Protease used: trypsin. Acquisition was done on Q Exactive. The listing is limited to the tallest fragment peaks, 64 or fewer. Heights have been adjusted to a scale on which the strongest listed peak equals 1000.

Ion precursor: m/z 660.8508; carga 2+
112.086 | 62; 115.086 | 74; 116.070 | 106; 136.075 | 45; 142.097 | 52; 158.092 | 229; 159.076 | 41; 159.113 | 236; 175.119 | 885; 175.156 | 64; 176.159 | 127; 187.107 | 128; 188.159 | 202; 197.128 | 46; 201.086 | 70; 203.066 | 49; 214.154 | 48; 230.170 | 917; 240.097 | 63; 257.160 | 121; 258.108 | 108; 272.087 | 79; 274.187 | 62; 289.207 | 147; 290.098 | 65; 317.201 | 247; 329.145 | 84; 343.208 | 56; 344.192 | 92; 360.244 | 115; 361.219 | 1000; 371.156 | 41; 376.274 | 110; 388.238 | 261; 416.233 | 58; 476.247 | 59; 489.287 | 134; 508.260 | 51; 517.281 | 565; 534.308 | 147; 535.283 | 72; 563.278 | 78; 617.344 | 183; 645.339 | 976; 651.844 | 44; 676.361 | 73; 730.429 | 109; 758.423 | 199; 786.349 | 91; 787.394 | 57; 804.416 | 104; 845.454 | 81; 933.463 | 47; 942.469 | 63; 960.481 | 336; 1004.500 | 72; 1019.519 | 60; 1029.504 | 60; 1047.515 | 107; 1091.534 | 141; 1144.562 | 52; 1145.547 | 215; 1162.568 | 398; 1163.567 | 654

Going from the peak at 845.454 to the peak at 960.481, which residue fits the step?
Measured gap 115.027 versus residue mass 115.027: a match to aspartate (D).

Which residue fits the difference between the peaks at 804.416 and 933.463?
Observed 129.047, residue mass 129.043, matched to glutamate (E).

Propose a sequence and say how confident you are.
(+229.16)-SAEQISDSVR (0.99)

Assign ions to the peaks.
{"R-NH3 immonium": 112.086, "y1-NH3": 158.092, "internal SV-CO": 159.113, "y1": 175.119, "internal SV": 187.107, "internal AE": 201.086, "internal SD": 203.066, "intact tag": 230.170, "internal EQ-H2O": 240.097, "y2-NH3": 257.160, "internal EQ": 258.108, "internal SDS-H2O": 272.087, "y2": 274.187, "a1": 289.207, "internal SDS": 290.098, "b1": 317.201, "internal AEQ": 329.145, "y3-H2O": 343.208, "y3-NH3": 344.192, "a2": 360.244, "y3": 361.219, "b2": 388.238, "y4": 476.247, "a3": 489.287, "b3": 517.281, "y5": 563.278, "a4": 617.344, "b4": 645.339, "prec-H2O(2+)": 651.844, "y6": 676.361, "a5": 730.429, "b5": 758.423, "y7-NH3": 787.394, "y7": 804.416, "b6": 845.454, "y8": 933.463, "b7-H2O": 942.469, "b7": 960.481, "y9": 1004.500, "a8": 1019.519, "b8-H2O": 1029.504, "b8": 1047.515}

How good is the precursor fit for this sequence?
By calculation the m/z is 660.8515, which means an error of -1.0 ppm.

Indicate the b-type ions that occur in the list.
b1, b2, b3, b4, b5, b6, b7 and b8.

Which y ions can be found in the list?
y1, y2, y3, y4, y5, y6, y7, y8 and y9.

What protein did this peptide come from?
Protein SCO2 homolog, mitochondrial (SCO2, O43819), residues 246 to 255.